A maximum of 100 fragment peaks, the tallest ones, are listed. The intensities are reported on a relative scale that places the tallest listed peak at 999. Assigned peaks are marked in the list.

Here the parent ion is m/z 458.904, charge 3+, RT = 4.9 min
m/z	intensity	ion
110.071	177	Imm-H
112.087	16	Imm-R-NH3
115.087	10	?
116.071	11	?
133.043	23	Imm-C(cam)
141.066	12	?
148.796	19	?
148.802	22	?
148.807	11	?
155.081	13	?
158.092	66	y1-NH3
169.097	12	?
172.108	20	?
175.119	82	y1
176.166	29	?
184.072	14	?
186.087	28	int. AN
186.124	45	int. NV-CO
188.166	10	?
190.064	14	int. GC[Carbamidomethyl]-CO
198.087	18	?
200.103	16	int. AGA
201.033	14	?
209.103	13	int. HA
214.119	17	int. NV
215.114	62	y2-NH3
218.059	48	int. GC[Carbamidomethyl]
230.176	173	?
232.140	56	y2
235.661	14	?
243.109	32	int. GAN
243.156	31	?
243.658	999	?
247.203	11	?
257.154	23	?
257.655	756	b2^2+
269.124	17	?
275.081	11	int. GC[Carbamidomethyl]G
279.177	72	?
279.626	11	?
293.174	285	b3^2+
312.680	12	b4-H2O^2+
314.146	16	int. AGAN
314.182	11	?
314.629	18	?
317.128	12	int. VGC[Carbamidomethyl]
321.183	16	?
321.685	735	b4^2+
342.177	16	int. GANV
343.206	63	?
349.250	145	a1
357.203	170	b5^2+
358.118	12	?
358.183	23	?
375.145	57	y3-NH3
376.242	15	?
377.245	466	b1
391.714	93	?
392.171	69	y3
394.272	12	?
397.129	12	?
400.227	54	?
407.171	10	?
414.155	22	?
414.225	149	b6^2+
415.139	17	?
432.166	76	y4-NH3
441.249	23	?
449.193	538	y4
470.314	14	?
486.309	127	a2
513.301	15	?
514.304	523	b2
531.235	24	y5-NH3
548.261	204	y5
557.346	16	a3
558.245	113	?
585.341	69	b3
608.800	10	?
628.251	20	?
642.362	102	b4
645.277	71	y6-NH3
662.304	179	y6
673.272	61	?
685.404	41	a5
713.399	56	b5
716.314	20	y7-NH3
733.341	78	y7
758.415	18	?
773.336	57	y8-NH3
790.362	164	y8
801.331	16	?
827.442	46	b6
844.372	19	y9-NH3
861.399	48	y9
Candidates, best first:
- [TMT6plex]-FHAGANVGC[Carbamidomethyl]GR, firm, 99%
PTMs: a TMT 6/10/11-plex tag on the N-terminus and carbamidomethylation on C9
Theoretical neutral mass: 1373.6825 Da
Matched intensity: 73%
Cleavages seen: 10 of 10
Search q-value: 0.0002
Measured neutral mass: 1373.690 Da

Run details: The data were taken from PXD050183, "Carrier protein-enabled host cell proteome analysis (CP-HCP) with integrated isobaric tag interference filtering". The sample was prepared from Escherichia coli. Proteolysis was carried out with trypsin. Measured on Orbitrap Fusion (HCD).